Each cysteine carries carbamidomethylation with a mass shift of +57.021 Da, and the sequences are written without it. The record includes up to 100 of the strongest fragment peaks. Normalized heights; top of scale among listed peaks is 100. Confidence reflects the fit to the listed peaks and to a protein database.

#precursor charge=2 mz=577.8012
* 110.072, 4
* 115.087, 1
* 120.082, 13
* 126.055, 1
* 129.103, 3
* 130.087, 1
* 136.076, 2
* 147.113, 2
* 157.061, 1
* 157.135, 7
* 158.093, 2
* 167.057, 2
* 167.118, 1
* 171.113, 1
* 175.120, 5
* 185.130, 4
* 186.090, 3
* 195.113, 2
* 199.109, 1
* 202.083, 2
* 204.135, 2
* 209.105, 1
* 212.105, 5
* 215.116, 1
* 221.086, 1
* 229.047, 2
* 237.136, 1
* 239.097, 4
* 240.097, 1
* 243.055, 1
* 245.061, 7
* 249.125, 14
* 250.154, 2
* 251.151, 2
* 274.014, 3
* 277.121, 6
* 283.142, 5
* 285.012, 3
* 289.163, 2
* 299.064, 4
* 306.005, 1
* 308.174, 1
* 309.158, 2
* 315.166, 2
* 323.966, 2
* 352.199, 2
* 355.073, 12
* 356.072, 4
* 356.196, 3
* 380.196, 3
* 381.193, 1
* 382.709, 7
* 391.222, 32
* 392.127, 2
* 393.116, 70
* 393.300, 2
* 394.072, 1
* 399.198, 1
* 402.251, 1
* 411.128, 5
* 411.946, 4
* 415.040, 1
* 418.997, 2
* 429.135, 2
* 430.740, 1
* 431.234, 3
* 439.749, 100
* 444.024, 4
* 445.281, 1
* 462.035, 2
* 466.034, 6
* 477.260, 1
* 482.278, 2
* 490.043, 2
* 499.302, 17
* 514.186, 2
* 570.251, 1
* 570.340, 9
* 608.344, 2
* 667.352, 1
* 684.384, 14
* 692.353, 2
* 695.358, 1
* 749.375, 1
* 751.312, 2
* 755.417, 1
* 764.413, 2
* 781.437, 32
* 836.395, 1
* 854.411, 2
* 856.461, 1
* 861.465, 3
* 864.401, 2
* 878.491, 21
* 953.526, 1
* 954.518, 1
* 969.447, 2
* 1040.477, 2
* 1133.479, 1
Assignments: 439.749 -> y8^2+, 391.222 -> y7^2+, 781.437 -> y7, 878.491 -> y8, 499.302 -> y4, 249.125 -> a2, 684.384 -> y6, 120.082 -> imm(F), 570.340 -> y5, 382.709 -> y7-NH3^2+, 277.121 -> b2, 212.105 -> PN internal, 175.120 -> y1, 283.142 -> PNA internal, 380.196 -> PPNA internal, 431.234 -> y8-NH3^2+, 186.090 -> NA internal, 861.465 -> y8-NH3, 195.113 -> PP internal, 764.413 -> y7-NH3, 158.093 -> y1-NH3, 482.278 -> y4-NH3, 289.163 -> y2, 309.158 -> PPN internal, 402.251 -> y3, 667.352 -> y6-NH3, 167.118 -> PP-CO internal
Proposed sequence: FEPPNAPLNR (prob. 0.99)
Error: -0.1 ppm; Explained intensity: 57%; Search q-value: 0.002; Source protein: B-cell lymphoma 6 protein (BCL6, P41182); Protein positions: 316-325; Species: Homo sapiens; Specificity: one end was not made by the enzyme; Stretches of unproven order: F1-E2

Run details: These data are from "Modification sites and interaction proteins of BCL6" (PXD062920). Species of origin: Homo sapiens. Conditions of this sample: material: BCL6 immunocomplex gel band; extract: BCL6 immunoprecipitation, in-gel trypsin digest; treatment: bait: BCL6. The digesting enzyme was trypsin. Fragmentation by HCD; spectra measured on Orbitrap Fusion Lumos.